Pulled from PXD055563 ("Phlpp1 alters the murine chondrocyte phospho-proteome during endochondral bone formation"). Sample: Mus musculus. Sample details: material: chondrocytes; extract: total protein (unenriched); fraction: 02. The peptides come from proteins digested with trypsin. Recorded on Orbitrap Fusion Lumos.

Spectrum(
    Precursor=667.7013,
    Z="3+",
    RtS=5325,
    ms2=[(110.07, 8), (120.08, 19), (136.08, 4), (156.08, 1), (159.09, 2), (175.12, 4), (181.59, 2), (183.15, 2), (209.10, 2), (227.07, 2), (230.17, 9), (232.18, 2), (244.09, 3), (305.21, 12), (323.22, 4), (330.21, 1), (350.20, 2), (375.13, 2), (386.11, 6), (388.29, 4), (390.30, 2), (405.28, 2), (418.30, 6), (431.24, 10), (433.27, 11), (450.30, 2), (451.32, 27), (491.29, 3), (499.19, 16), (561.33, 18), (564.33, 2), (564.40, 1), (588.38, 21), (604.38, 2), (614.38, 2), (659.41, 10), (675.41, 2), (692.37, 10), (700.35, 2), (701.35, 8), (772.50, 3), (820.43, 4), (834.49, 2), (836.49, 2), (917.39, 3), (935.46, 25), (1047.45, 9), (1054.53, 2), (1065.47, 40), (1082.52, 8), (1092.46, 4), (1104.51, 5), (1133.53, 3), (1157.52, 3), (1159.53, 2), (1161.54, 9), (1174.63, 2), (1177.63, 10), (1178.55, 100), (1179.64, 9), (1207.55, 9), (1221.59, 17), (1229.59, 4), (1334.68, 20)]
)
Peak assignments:
ion	m/z
y1	451.32
y2	588.38
y3	659.41
y3^2	330.21
y4	772.50
b1	433.27
b2	561.33
b3	692.37
b4	820.43
b5	935.46
b6	1082.52
b7	1229.59
a1	405.28
a6	1054.53
internal MQD	375.13
immonium H	110.07
immonium F	120.08
cleaved tag	305.21
Possible sequences:
#1 [TMTpro]-QQMQDFFLAHK[TMTpro]	99%
Elemental formula: C79[13C]14H143N19[15N]4O23S
Calculated mass: 2000.0799 Da
Error: +1.1 ppm
Share of listed intensity explained: 35%
Bonds covered: 10 of 10
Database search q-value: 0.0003
From protein: Serrate RNA effector molecule homolog (Srrt, Q99MR6)
Location: 182-192
Organism: Mus musculus